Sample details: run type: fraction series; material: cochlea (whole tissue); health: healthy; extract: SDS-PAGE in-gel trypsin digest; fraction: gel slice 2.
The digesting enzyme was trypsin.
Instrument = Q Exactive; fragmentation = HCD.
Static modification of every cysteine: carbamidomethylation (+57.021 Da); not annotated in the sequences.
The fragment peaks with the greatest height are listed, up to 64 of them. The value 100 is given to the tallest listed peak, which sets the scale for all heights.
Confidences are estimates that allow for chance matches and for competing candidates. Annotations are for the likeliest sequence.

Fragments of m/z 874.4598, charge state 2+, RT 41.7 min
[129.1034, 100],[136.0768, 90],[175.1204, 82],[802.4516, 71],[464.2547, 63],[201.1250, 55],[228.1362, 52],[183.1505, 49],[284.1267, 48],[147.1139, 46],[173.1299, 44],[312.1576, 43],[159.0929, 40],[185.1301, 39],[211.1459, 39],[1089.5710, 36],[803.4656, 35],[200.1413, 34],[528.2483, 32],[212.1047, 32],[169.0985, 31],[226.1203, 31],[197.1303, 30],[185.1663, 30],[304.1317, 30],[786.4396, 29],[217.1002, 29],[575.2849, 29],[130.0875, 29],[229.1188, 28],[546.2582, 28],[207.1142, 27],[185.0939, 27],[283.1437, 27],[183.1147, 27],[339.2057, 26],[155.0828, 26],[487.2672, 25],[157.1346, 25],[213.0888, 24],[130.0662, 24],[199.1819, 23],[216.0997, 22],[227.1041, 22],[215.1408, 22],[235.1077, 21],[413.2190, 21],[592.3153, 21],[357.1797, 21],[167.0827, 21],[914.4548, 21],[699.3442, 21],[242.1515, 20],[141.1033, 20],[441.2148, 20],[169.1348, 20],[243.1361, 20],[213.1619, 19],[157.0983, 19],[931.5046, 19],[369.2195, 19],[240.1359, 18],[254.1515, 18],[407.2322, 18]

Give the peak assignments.
147.11,y1 +K
407.23,y3 +PY
464.25,y4 +G
592.32,y5 +Q
802.45,y7 +PI
931.50,y8 +E
1089.57,y10 +SA
312.16,b3 +(pyro)-QLS
546.26,b5 +FS
129.10,y1-H2O
130.09,y1-NH3
575.28,y5-NH3
207.11,b2-H2O
441.21,b4-H2O
528.25,b5-H2O
197.13,a2
283.14,int(QGP)
339.21,int(PIQ)
136.08,imm Y

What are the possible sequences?
(pyro)-QLSFSLSAEPIQGPYK [very strong, 99%]

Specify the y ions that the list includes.
y1, y3, y4, y5, y7, y8 and y10.

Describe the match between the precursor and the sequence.
The mass error is +12.7 ppm, as the calculated m/z is 874.4487.